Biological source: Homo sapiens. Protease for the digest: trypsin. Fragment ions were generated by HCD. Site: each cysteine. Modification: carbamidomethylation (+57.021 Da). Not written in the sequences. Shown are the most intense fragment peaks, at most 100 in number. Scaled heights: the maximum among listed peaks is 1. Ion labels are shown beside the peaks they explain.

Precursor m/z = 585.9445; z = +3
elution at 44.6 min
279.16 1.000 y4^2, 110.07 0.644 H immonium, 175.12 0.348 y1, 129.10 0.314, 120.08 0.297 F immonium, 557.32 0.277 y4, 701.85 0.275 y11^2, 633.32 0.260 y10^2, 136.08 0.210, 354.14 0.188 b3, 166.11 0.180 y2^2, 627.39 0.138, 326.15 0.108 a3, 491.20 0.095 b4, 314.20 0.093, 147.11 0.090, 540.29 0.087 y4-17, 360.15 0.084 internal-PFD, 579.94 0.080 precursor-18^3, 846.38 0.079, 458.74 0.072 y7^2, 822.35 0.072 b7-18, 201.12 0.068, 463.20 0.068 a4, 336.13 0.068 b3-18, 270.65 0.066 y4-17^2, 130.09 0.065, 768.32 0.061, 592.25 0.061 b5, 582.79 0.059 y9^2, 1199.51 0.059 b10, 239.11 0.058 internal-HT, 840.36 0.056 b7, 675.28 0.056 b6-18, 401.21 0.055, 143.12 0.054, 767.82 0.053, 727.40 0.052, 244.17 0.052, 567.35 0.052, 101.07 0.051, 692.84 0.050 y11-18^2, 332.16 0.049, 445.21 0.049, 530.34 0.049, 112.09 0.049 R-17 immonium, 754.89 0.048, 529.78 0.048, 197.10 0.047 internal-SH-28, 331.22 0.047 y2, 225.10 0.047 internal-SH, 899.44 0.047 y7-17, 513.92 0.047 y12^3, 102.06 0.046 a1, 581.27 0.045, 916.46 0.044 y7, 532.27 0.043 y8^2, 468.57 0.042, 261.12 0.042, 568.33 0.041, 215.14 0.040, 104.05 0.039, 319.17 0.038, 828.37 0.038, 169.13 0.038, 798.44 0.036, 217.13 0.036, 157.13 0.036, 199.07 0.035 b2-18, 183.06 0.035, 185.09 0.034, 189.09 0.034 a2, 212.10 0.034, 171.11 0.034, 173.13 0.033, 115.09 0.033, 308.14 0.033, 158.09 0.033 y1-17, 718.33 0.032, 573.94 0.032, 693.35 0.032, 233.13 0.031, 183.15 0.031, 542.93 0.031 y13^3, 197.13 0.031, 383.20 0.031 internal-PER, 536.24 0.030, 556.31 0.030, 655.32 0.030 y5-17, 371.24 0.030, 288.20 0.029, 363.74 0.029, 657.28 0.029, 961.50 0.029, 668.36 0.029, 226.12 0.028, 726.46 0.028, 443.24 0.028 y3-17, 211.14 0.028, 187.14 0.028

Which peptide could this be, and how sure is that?
1) [Acetyl]-SSHHTTFPFDPERR (prob. 99%)